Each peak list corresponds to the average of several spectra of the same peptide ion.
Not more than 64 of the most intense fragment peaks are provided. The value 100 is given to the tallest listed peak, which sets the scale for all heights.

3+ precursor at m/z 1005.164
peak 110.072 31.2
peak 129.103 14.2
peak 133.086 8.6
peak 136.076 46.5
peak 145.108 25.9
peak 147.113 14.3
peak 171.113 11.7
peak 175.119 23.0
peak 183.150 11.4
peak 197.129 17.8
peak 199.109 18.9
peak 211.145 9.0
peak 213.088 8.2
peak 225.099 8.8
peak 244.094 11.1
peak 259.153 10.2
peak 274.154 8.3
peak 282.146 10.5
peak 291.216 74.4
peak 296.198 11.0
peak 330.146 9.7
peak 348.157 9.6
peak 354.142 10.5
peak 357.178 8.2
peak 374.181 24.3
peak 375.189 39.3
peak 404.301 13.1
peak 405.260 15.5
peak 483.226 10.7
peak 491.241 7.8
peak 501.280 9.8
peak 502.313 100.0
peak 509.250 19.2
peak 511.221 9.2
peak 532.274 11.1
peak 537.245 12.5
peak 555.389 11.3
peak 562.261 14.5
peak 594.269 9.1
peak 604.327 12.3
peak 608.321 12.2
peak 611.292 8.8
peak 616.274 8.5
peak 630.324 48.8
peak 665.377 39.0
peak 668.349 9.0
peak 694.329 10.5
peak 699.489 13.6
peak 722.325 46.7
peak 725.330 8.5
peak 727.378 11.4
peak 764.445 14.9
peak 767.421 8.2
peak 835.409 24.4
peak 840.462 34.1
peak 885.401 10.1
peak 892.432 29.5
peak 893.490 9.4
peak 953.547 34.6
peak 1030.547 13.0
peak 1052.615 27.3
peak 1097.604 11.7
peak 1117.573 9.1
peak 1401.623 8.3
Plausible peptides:
#1 [iTRAQ4plex]-NDYGQLGIENSIGDLYSHEVYPNK[iTRAQ4plex]: 0.99
Modifications: an iTRAQ 4-plex tag on the N-terminus and an iTRAQ 4-plex tag on K24
Calculated mass: 3012.4709 Da
Explained intensity: 52%
Residues the ladder does not order: I8-Y16
Peak labels:
peak 110.072 31.2 [imm H]
peak 129.103 14.2 [n/a]
peak 133.086 8.6 [n/a]
peak 136.076 46.5 [imm Y]
peak 145.108 25.9 [intact tag]
peak 147.113 14.3 [n/a]
peak 171.113 11.7 [int. LG]
peak 175.119 23.0 [n/a]
peak 183.150 11.4 [n/a]
peak 197.129 17.8 [n/a]
peak 199.109 18.9 [n/a]
peak 211.145 9.0 [n/a]
peak 213.088 8.2 [n/a]
peak 225.099 8.8 [int. SH]
peak 244.094 11.1 [int. EN]
peak 259.153 10.2 [b1+]
peak 274.154 8.3 [n/a]
peak 282.146 10.5 [n/a]
peak 291.216 74.4 [y1+]
peak 296.198 11.0 [n/a]
peak 330.146 9.7 [n/a]
peak 348.157 9.6 [n/a]
peak 354.142 10.5 [int. SHE]
peak 357.178 8.2 [int. IEN]
peak 374.181 24.3 [b2+]
peak 375.189 39.3 [n/a]
peak 404.301 13.1 [n/a]
peak 405.260 15.5 [y2+]
peak 483.226 10.7 [n/a]
peak 491.241 7.8 [n/a]
peak 501.280 9.8 [n/a]
peak 502.313 100.0 [y3+]
peak 509.250 19.2 [a3+]
peak 511.221 9.2 [n/a]
peak 532.274 11.1 [n/a]
peak 537.245 12.5 [b3+]
peak 555.389 11.3 [n/a]
peak 562.261 14.5 [n/a]
peak 594.269 9.1 [b4+]
peak 604.327 12.3 [n/a]
peak 608.321 12.2 [n/a]
peak 611.292 8.8 [n/a]
peak 616.274 8.5 [n/a]
peak 630.324 48.8 [n/a]
peak 665.377 39.0 [y4+]
peak 668.349 9.0 [n/a]
peak 694.329 10.5 [a5+]
peak 699.489 13.6 [n/a]
peak 722.325 46.7 [b5+]
peak 725.330 8.5 [n/a]
peak 727.378 11.4 [n/a]
peak 764.445 14.9 [y5+]
peak 767.421 8.2 [n/a]
peak 835.409 24.4 [b6+]
peak 840.462 34.1 [n/a]
peak 885.401 10.1 [n/a]
peak 892.432 29.5 [b7+]
peak 893.490 9.4 [y6+]
peak 953.547 34.6 [n/a]
peak 1030.547 13.0 [y7+]
peak 1052.615 27.3 [n/a]
peak 1097.604 11.7 [n/a]
peak 1117.573 9.1 [y8+]
peak 1401.623 8.3 [n/a]

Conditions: Material from Plasmodium falciparum was analysed. MS/MS fragmentation: HCD.